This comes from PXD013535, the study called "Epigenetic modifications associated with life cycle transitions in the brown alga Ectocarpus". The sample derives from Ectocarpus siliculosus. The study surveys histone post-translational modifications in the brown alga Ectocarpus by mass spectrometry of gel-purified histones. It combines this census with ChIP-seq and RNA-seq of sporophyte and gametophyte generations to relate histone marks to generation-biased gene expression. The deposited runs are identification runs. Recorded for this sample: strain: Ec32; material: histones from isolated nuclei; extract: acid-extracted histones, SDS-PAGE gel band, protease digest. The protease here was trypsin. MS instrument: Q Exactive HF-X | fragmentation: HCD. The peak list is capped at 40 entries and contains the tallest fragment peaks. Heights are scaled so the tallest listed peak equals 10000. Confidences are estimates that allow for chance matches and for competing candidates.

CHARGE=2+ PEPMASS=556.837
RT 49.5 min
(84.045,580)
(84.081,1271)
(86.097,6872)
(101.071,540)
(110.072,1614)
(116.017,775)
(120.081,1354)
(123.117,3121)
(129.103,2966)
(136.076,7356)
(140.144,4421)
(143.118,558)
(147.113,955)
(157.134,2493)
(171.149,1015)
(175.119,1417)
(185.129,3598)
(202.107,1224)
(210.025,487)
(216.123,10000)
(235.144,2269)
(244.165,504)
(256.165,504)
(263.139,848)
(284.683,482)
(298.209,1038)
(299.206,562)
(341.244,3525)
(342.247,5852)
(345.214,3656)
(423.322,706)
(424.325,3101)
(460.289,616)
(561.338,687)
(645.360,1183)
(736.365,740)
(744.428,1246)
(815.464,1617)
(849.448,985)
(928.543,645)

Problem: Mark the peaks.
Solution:
ion	m/z
y1	147.113
y3	345.214
y6	645.360
y7	744.428
y8	815.464
y9	928.543
b2	185.129
y1-H2O	129.103
a2	157.134
internal AIA	256.165
imm(K-NH3)	84.081
imm(L/I)	86.097

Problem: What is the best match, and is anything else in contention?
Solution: LAIAVNSVPTK - confident